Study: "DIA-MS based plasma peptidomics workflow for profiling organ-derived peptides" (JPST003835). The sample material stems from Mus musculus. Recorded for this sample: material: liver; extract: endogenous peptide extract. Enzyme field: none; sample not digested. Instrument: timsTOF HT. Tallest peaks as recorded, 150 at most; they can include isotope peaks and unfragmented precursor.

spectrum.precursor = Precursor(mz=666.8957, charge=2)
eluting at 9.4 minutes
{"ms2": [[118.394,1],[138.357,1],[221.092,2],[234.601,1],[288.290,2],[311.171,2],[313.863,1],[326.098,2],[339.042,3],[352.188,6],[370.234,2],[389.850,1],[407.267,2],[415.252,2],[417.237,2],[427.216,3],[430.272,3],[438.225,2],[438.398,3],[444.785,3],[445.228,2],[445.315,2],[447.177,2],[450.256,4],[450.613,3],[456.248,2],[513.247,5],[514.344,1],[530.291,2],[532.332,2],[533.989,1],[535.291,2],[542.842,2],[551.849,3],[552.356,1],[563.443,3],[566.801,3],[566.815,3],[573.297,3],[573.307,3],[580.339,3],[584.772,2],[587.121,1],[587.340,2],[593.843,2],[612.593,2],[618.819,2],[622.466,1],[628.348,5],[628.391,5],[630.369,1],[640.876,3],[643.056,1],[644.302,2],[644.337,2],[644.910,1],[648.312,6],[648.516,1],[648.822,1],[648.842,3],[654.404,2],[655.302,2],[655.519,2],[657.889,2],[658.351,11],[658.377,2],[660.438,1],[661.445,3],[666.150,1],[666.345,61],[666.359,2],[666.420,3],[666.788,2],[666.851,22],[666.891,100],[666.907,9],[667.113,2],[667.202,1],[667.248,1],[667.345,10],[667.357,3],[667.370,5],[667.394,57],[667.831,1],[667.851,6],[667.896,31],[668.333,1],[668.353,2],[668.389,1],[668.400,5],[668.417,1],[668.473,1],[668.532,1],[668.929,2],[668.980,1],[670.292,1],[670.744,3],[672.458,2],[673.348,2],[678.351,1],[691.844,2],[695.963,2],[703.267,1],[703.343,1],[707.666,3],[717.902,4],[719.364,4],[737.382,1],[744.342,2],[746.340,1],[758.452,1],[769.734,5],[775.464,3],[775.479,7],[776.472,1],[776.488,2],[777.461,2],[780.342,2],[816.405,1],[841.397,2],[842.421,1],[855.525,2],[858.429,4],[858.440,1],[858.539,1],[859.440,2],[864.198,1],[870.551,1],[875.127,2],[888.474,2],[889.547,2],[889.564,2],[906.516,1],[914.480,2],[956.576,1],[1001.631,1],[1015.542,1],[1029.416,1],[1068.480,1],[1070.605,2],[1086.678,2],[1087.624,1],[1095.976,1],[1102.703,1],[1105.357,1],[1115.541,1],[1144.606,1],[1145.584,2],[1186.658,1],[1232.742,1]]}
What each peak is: 417.24 = a_4 | 427.22 = b_4-H2O | 444.79 = y_8++ | 445.23 = b_4 | 445.32 = y_4 | 514.34 = y_5-H2O | 535.29 = b_10-H2O++ | 542.84 = y_10-H2O++ | 551.85 = y_10++ | 593.84 = b_11++ | 657.89 = p-H2O++ | 658.38 = p-NH3++ | 660.44 = y_6 | 666.89 = p++ | 673.35 = b_6 | 758.45 = y_7-NH3 | 775.46 = y_7 | 776.47 = y_7 isotope | 870.55 = y_8-H2O | 888.47 = b_8 | 1001.63 = y_9 | 1087.62 = b_10 | 1102.70 = y_10 | 1186.66 = b_11
Rank 1: TETIIDKSKAVK
Certainty: good, 90%
Mods: none
Chemical formula: C58H105N15O20
Theoretical neutral mass: 1331.7660 Da
Matched intensity: 24%
Precursor neutral mass: 1331.777 Da